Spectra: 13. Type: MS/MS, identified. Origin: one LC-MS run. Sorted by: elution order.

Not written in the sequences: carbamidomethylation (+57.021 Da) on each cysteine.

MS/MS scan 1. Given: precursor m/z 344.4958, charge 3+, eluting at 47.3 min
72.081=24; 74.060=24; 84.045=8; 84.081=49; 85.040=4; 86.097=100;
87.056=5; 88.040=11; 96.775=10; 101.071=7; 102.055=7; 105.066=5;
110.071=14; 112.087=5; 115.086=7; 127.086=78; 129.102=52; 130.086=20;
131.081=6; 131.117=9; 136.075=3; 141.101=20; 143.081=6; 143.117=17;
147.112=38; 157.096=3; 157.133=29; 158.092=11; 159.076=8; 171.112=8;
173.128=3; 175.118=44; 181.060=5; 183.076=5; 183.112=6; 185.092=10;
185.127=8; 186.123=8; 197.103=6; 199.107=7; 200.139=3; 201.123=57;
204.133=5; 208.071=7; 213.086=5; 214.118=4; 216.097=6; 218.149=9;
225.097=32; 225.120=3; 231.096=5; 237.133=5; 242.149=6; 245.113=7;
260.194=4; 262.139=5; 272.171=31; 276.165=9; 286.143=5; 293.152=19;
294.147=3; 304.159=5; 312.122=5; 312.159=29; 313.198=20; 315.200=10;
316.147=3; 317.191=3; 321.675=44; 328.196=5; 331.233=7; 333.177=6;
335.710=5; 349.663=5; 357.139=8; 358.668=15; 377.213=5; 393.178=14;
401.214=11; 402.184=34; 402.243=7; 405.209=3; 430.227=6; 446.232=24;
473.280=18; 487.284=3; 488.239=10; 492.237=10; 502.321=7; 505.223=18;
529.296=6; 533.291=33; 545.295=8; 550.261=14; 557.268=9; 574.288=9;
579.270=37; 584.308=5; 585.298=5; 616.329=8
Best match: DISHSSTER (99%)
Ions assigned:
86.097  immonium L/I
201.123  a2
175.118  y1
579.270  y5
402.184  y7++
74.060  immonium T
358.668  y6++
110.071  immonium H
393.178  y7-H2O++
88.040  a1
158.092  y1-NH3
492.237  y4
84.045  immonium E-H2O
102.055  immonium E
349.663  y6-H2O++
304.159  y2
112.087  immonium R-NH3
316.147  b3
405.209  y3
Likely co-fragmented peptide: ASVDPAK, charge 2, m/z 344.19; its peaks: y1 147.112, b2 159.076, y2 218.149, y3 315.200, y4 430.227, y5 529.296, y6 616.329

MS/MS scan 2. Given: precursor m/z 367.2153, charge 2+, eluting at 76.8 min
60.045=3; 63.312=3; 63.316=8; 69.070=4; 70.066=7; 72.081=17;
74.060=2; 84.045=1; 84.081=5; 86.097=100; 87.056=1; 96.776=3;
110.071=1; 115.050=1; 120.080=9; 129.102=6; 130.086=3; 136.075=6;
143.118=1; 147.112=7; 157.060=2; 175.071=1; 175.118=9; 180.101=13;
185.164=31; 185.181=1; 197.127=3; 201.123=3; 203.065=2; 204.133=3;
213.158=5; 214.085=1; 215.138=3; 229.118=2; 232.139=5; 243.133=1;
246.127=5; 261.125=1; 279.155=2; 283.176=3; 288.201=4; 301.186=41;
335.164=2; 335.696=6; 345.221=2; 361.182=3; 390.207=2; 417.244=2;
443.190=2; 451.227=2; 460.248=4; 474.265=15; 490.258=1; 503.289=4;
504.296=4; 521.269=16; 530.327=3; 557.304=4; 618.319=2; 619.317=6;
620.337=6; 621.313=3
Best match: IVGYPGK (98%)
Ions assigned:
86.097  immonium L/I
301.186  y3
185.164  a2
72.081  immonium V
521.269  y5
147.112  y1
70.066  immonium P
620.337  y6
129.102  y1-H2O
136.075  immonium Y
213.158  b2
84.081  immonium K-NH3
204.133  y2
283.176  y3-H2O
130.086  y1-NH3

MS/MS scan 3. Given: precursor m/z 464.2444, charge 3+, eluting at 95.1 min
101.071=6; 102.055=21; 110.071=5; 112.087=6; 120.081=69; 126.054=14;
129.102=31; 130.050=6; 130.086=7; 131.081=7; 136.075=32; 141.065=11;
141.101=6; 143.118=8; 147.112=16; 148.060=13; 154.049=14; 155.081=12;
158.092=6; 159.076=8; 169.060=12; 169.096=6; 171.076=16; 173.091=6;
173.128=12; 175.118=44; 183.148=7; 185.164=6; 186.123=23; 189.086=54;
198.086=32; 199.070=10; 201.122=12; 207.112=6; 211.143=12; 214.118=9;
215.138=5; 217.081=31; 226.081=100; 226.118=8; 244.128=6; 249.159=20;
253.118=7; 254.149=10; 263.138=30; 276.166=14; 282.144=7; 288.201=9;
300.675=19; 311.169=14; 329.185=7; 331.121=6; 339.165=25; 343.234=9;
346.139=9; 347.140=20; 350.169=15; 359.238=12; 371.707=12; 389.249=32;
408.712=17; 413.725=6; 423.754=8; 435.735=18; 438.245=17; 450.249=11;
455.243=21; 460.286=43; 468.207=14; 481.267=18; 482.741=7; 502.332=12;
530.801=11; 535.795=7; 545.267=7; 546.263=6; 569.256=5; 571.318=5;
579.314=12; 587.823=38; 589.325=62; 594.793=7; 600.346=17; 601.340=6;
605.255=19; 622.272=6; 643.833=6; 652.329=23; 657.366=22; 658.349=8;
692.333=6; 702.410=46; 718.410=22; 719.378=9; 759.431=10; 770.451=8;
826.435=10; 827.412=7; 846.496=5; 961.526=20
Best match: SENVDKESLLTR (99%)
Ions assigned:
189.086  a2
175.118  y1
587.823  y10++
389.249  y3
217.081  b2
186.123  y3-H2O++
718.410  y6
102.055  immonium E
961.526  y8
481.267  y8++
276.166  y2
502.332  y4
579.314  y10-NH3++
530.801  y9++
199.070  b2-H2O
423.754  y7++
331.121  b3
158.092  y1-NH3
112.087  immonium R-NH3
643.833  y11-NH3++
846.496  y7

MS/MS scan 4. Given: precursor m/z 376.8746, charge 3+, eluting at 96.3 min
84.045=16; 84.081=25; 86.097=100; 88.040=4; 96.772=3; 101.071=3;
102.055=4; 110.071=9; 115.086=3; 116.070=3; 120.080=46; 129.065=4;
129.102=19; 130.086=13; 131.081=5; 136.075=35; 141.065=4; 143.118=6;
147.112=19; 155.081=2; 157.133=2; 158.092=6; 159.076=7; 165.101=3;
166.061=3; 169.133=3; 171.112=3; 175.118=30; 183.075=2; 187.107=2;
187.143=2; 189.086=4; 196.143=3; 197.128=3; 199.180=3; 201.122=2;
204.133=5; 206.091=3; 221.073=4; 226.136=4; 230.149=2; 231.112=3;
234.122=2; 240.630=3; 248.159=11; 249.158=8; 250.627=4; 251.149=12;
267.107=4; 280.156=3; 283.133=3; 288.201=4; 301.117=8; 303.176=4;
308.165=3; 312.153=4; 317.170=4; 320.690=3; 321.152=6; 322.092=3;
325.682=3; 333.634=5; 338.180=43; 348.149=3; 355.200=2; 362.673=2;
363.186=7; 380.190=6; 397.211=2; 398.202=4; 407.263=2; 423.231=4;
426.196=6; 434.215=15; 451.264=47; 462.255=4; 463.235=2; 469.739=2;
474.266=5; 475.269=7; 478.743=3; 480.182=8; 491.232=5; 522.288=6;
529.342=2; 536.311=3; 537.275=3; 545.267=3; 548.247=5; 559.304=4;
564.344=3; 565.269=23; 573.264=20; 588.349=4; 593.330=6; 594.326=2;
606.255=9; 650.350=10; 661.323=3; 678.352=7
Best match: LHEQGLIYR (99%)
Ions assigned:
86.097  immonium L/I
451.264  y3
338.180  y2
136.075  immonium Y
175.118  y1
565.269  b5
84.045  immonium E-H2O
251.149  b2
110.071  immonium H
678.352  b6
380.190  b3
321.152  y2-NH3
143.118  internal GL-CO
158.092  y1-NH3
548.247  b5-NH3
102.055  immonium E
267.107  internal HE
226.136  y3++
661.323  b6-NH3
101.071  immonium Q
564.344  y4
537.275  a5
171.112  internal GL

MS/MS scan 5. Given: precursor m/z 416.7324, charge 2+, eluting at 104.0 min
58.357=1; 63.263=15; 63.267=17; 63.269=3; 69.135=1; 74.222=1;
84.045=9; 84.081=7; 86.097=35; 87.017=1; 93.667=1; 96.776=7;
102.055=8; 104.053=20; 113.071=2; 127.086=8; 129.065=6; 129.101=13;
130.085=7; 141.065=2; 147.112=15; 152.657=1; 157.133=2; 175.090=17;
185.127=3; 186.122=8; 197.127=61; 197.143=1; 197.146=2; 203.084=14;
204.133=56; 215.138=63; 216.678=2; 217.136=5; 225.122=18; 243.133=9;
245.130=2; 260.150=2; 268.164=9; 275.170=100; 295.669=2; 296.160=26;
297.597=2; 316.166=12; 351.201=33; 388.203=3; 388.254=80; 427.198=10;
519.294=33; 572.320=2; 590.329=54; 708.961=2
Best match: ELAMIAGK (99%)
Ions assigned:
275.170  y3
388.254  y4
215.138  a2
204.133  y2
590.329  y6
86.097  immonium L/I
519.294  y5
296.160  b3-H2O
104.053  immonium M
225.122  b2-H2O
175.090  internal AM-CO
147.112  y1
203.084  internal AM
129.101  y1-H2O
316.166  internal LAM
427.198  b4-H2O
243.133  b2
84.045  immonium E-H2O
186.122  y2-H2O
102.055  a1
84.081  immonium K-NH3
130.085  y1-NH3
129.065  internal AG
217.136  internal MI-CO
185.127  internal LA
245.130  internal MI
157.133  internal LA-CO
260.150  y5++
295.669  y6++

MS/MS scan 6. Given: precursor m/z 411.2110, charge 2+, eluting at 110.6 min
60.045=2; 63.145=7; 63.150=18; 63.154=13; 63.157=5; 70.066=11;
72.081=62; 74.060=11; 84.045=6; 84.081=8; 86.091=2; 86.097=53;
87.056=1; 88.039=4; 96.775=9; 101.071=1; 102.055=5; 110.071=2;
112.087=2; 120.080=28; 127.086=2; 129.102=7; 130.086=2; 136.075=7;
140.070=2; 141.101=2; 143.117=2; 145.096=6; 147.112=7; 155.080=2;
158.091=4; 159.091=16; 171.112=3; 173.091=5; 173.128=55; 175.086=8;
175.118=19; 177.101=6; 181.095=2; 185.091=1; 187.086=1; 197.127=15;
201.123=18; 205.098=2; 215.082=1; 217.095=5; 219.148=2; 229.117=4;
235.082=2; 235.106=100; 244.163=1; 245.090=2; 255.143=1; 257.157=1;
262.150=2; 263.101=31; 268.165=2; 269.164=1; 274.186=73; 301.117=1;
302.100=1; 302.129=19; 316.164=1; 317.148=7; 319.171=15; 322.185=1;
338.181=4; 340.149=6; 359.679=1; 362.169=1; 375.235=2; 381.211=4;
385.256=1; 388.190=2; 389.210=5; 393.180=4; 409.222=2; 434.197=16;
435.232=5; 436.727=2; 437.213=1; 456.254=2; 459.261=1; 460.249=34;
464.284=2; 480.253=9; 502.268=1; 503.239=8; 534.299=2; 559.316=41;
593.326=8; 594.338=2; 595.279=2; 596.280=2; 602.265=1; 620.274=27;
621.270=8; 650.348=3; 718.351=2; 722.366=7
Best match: DFVADVR (98%)
Ions assigned:
235.106  a2
274.186  y2
72.081  immonium V
559.316  y5
460.249  y4
263.101  b2
120.080  immonium F
175.118  y1
389.210  y3
88.039  a1
158.091  y1-NH3
171.112  internal VA
143.117  internal VA-CO
112.087  immonium R-NH3
245.090  b2-H2O
362.169  b3
257.157  y2-NH3

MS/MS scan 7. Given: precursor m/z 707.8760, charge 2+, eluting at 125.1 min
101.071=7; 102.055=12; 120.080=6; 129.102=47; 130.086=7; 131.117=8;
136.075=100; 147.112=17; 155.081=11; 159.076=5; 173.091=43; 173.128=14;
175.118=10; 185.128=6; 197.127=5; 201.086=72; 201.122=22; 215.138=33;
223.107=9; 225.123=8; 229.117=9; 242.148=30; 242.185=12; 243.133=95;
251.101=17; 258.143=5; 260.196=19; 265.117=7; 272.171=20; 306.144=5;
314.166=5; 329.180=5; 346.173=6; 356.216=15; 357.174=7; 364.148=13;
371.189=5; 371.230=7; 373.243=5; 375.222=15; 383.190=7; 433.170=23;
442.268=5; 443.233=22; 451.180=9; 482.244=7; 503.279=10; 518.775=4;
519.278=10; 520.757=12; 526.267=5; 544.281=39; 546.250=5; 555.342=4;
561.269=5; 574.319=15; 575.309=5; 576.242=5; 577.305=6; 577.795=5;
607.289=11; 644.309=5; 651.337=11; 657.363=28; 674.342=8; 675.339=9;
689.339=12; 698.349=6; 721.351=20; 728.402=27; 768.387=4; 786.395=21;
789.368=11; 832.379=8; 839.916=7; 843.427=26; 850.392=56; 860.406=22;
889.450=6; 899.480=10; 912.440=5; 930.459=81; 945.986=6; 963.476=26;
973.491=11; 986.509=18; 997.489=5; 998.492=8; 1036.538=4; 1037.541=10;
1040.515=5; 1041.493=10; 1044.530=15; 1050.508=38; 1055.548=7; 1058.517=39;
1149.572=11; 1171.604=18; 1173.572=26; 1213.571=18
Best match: LKEALADLDEAAR (90%)
Ions assigned:
1173.572  y11
860.406  y8
1044.530  y10
242.185  b2
102.055  immonium E
973.491  y9
651.337  y12++
789.368  y7
175.118  y1
674.342  y6
371.230  b3
442.268  b4
561.269  y5
555.342  b5
Likely co-fragmented peptide: LEIQSDALTGNPR, charge 2, m/z 707.37; its peaks: b2 243.133, y2 272.171, b3 356.216, y4 443.233, y5 544.281, y6 657.363, y7 728.402, y8 843.427, y9 930.459, y10 1058.517, y11 1171.604

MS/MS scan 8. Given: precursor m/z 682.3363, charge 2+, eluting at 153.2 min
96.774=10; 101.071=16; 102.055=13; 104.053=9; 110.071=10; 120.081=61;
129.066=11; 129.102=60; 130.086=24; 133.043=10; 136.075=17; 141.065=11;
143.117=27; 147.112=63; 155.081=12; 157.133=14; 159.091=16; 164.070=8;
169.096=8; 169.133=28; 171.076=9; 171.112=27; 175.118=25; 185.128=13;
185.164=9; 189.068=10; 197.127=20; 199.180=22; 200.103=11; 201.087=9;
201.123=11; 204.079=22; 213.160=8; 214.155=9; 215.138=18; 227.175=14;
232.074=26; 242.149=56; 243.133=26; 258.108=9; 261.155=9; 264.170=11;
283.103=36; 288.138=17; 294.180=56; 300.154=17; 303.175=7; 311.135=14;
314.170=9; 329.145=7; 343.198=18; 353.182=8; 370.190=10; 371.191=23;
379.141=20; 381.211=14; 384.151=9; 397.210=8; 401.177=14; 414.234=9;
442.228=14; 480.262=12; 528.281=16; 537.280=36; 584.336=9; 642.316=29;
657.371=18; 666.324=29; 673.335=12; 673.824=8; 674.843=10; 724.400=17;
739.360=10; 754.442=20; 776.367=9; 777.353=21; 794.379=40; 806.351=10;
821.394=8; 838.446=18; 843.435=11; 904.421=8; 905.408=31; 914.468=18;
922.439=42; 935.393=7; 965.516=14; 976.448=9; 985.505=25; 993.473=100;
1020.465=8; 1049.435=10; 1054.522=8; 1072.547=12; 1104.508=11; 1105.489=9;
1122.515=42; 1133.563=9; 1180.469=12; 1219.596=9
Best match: AGLEAQQEGWFK (99%)
Ions assigned:
993.473  y8
147.112  y1
120.081  immonium F
129.102  y1-H2O
242.149  b3
294.180  y2
1122.515  y9
922.439  y7
794.379  y6
537.280  y4
905.408  y7-NH3
666.324  y5
143.117  internal GL-CO
171.112  internal GL
243.133  internal LE
130.086  y1-NH3
371.191  b4
777.353  y6-NH3
215.138  internal LE-CO
343.198  a4
300.154  internal GLE
101.071  a2
159.091  immonium W
442.228  b5
311.135  internal EAQ-H2O
102.055  immonium E
673.335  precursor-H2O++
480.262  y3
129.066  b2
200.103  internal AQ
1104.508  y9-H2O
214.155  a3
776.367  y6-H2O
258.108  internal QE
414.234  a5
314.170  internal LEA
1105.489  y9-NH3
201.087  internal EA
976.448  y8-NH3
353.182  b4-H2O
904.421  y7-H2O
673.824  precursor-NH3++
329.145  internal EAQ

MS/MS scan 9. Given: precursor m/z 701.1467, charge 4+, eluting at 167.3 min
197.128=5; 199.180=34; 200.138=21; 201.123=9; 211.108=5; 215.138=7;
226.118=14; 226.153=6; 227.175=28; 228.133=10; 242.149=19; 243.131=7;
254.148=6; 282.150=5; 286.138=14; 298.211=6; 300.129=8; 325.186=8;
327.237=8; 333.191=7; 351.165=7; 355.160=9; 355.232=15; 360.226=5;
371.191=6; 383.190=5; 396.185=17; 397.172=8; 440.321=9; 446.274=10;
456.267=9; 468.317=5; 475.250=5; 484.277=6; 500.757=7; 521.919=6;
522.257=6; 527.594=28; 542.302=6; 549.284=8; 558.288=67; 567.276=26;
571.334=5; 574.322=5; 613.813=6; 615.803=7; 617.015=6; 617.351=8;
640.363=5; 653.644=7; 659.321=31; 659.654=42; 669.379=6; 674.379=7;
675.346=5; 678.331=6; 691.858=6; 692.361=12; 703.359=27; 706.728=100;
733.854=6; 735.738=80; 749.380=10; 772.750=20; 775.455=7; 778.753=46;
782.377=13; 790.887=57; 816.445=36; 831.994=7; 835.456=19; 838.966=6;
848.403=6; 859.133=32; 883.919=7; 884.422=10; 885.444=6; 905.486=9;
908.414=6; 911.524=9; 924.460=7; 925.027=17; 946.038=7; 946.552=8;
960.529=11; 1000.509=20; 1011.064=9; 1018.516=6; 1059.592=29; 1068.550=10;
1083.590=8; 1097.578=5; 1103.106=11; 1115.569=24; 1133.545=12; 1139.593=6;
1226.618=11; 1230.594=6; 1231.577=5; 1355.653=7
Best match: LLAGLESPTAGEIVIGERPVSQVRPGR (99%)
Ions assigned:
706.728  y20+++
735.738  y21+++
778.753  y22+++
816.445  y23+++
199.180  a2
859.133  y25+++
1059.592  y20++
227.175  b2
835.456  y24+++
242.149  internal LAG
925.027  y17++
355.232  b4
286.138  internal SPT
960.529  y18++
1103.106  y21++
440.321  a5
1011.064  y19++
327.237  a4
617.351  y17+++ M+1
674.379  y19+++
831.994  y15++
775.455  y14++
1139.593  b12
484.277  y13+++
617.015  y17+++
371.191  internal AGLE
298.211  b3
669.379  y12++
468.317  b5

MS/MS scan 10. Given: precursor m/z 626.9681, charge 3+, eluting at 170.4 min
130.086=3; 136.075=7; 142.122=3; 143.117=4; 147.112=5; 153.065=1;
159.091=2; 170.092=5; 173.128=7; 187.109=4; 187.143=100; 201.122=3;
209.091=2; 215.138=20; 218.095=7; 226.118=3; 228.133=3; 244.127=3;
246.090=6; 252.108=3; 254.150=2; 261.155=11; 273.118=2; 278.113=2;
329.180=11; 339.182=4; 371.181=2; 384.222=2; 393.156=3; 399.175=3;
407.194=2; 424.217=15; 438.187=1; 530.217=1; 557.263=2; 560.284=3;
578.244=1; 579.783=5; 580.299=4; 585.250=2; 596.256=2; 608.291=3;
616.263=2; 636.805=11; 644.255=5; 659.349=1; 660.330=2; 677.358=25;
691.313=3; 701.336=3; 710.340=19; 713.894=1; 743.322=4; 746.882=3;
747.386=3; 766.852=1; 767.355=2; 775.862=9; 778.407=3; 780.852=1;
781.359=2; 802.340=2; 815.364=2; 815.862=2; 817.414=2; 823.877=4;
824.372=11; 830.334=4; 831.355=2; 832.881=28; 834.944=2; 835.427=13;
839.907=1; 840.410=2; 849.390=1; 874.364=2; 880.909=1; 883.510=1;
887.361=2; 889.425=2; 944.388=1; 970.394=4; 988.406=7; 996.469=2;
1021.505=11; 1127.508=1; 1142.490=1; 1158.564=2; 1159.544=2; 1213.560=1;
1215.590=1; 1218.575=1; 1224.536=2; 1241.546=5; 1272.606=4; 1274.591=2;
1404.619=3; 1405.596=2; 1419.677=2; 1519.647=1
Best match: TLNMFGGHWGTPGVYNK (99%)
Ions assigned:
187.143  a2
832.881  y15++
677.358  y6
215.138  b2
710.340  y13++
424.217  y3
835.427  y8
261.155  y2
636.805  y12++
1021.505  y9
824.372  y15-NH3++
329.180  b3
775.862  y14++
218.095  internal NM-CO
136.075  immonium Y
246.090  internal NM
147.112  y1
579.783  y10++
339.182  y6++
1272.606  y12
823.877  y15-H2O++
228.133  internal LN
130.086  y1-NH3
244.127  y2-NH3
252.108  internal GGH
393.156  internal NMF
778.407  y7
608.291  y11++
399.175  internal FGGH
701.336  y13-H2O++
254.150  internal PGV
159.091  immonium W
660.330  y6-NH3
1419.677  y13
889.425  y16++
817.414  y8-H2O
407.194  y3-NH3
767.355  y14-H2O++ M+1
278.113  internal YN
1158.564  y10
1215.590  y11
880.909  y16-NH3++
438.187  internal GGHW
766.852  y14-H2O++

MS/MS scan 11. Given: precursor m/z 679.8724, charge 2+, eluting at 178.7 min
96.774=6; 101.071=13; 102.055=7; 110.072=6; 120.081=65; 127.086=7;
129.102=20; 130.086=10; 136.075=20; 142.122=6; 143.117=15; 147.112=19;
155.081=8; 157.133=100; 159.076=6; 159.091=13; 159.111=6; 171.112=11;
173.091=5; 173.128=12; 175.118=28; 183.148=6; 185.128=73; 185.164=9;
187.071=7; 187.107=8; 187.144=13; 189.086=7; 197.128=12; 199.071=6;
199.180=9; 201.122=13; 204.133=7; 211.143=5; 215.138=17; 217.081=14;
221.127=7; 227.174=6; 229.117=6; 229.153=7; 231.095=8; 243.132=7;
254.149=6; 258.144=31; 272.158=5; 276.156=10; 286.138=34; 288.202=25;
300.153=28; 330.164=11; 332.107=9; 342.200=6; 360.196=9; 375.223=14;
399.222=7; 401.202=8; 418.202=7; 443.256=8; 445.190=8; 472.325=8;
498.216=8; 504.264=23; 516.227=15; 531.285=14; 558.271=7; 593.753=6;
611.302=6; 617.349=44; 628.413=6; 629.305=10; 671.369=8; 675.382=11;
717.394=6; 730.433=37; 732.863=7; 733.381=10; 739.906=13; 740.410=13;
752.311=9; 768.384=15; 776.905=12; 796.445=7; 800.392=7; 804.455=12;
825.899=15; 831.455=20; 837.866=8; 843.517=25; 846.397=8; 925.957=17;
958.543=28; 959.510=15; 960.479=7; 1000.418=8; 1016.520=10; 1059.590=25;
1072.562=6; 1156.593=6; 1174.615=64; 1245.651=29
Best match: LADTDLILEVEK (99%)
Ions assigned:
157.133  a2
185.128  b2
1174.615  y10
617.349  y5
730.433  y6
258.144  y2-H2O
1245.651  y11
300.153  b3
958.543  y8
1059.590  y9
843.517  y7
504.264  y4
129.102  y1-H2O
147.112  y1
215.138  internal LE-CO
516.227  b5
375.223  y3
217.081  internal DT
201.122  internal DL-CO
330.164  internal TDL
629.305  b6
130.086  y1-NH3
276.156  y2
332.107  internal DTD
199.180  internal LI-CO
445.190  internal DTDL
498.216  b5-H2O
401.202  b4
102.055  immonium E
187.071  internal AD
243.132  internal LE
189.086  internal DT-CO
227.174  internal LI
229.117  internal DL
342.200  internal DLI
159.076  internal AD-CO
199.071  internal DT-H2O
611.302  b6-H2O
272.158  a3

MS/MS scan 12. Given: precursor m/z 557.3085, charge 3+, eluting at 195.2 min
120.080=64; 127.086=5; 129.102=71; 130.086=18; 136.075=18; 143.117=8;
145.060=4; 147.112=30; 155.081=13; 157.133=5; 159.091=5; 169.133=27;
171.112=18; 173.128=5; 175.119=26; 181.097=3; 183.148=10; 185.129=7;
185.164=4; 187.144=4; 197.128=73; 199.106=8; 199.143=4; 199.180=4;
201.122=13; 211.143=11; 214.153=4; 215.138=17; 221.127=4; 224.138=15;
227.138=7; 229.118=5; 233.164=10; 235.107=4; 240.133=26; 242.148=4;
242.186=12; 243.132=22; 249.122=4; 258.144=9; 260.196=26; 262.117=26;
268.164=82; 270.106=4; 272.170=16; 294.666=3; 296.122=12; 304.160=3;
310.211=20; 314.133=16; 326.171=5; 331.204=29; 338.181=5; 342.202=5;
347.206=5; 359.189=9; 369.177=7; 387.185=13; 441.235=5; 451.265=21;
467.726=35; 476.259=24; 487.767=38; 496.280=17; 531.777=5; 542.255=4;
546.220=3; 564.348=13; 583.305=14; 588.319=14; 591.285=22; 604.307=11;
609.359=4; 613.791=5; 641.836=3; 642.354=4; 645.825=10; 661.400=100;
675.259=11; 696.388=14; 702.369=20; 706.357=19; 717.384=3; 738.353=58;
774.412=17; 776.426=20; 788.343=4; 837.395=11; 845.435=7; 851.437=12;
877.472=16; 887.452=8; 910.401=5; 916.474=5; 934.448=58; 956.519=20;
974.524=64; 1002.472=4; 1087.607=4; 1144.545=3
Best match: GSLEPVIPTDPLIYR (99%)
Ions assigned:
661.400  y5
974.524  y8
487.767  y8++
331.204  y5++
175.119  y1
240.133  b3-H2O
451.265  y3
776.426  y6
956.519  y8-H2O
310.211  internal PVI
136.075  immonium Y
314.133  internal PTD
877.472  y7
583.305  b6
696.388  b7
387.185  b4
564.348  y4
296.122  internal PTD-H2O
258.144  b3
359.189  a4
369.177  b4-H2O
326.171  internal EPV
338.181  y2
1087.607  y9
145.060  b2

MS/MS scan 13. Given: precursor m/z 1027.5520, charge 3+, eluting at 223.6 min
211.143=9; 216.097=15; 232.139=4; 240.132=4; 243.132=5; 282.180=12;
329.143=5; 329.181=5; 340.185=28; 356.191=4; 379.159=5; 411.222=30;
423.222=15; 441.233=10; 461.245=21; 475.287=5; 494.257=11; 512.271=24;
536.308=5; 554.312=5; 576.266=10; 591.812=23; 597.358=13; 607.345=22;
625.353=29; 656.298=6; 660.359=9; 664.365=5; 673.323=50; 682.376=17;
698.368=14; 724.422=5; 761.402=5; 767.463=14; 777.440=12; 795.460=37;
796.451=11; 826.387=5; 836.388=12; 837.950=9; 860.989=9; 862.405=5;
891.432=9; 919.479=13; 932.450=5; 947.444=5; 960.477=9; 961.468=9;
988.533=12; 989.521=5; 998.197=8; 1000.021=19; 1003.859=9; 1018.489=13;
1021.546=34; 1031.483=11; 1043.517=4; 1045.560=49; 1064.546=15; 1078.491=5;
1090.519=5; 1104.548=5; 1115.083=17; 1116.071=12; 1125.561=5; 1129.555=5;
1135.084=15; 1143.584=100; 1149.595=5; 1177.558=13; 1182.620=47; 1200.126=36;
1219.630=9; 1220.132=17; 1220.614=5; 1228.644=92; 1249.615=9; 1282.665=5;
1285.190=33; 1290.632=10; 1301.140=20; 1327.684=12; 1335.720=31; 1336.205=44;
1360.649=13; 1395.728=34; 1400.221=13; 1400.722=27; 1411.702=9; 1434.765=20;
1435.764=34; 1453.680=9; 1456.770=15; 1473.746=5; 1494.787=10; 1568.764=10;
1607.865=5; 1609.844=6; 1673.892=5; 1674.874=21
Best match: APLETLGLGTEYDILVNVHGGGLTGQSGAIK (90%)
Ions assigned:
1143.584  y23++
1228.644  y25++
1045.560  y12
1182.620  y13
795.460  b8
1200.126  y24++
1021.546  precursor-H2O+++
1395.728  y15
1285.190  y26++
1335.720  y27++
411.222  b4
625.353  b6
340.185  internal PLE
1400.722  y28++ M+1
512.271  b5
591.812  y13++
607.345  b6-H2O
1000.021  y20++
1220.132  y25-NH3++
1115.083  y22++
682.376  b7
1456.770  y29++
1135.084  y23-NH3++
1064.546  y21++
216.097  internal QS
767.463  a8
698.368  y15++
1400.221  y28++
1360.649  b13
597.358  a6
988.533  y11
777.440  b8-H2O
282.180  b3
494.257  b5-H2O
1494.787  y16
441.233  internal PLET
860.989  y18++
211.143  internal PL
1003.859  y30+++
660.359  y7
1219.630  y25-H2O++
475.287  y5
1607.865  y17
554.312  internal PLETL
761.402  y8
329.181  internal GLGT
664.365  b7-H2O
1473.746  b14
243.132  internal LE

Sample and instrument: Recorded for this sample: organism: Synechococcus; treatment: cyanophage infection. Protein digestion was performed with trypsin. Instrument = Q Exactive; fragmentation = HCD.